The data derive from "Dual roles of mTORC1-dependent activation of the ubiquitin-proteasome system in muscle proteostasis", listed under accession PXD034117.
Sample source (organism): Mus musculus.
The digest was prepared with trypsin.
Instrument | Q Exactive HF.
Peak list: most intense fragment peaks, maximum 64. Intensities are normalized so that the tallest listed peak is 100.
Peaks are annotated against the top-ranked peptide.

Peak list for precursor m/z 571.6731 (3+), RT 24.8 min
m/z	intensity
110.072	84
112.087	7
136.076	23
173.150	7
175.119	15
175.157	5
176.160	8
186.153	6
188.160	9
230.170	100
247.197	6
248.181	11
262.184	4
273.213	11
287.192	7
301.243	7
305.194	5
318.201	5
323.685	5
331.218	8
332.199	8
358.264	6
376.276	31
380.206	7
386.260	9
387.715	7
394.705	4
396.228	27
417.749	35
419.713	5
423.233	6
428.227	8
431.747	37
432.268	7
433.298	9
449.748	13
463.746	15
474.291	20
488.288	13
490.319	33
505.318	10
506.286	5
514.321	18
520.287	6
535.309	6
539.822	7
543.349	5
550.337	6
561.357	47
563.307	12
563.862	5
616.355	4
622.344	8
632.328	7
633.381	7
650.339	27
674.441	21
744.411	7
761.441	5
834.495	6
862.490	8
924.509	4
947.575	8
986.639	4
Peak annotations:
376.276	y1 +K(+229.16)
433.298	y2 +G
490.319	y3 +G
561.357	y4 +A
674.441	y5 +I
428.227	b6^2+
463.746	b7^2+ +A
520.287	b8^2+ +I
358.264	y1-H2O
543.349	y4-H2O
419.713	b6-NH3^2+
862.490	b7-CH4SO
505.318	a2
550.337	precursor-CH4SO^3+
110.072	H immonium
112.087	R-NH3 immonium
230.170	whole tag
Shortlist:
1. (+229.16)-RM(+15.99)GHAGAIIAGGK(+229.16) | almost certain
Calculated monoisotopic mass: 1711.9921 Da
Mass error: +3.1 ppm
Explained intensity: 46%
Bonds covered: 7 of 12
From protein: Succinate--CoA ligase [ADP/GDP-forming] subunit alpha, mitochondrial (Suclg1, Q9WUM5)
Species: Mus musculus
Neutral mass: 1711.997 Da
Stretches of unproven order: R1-G6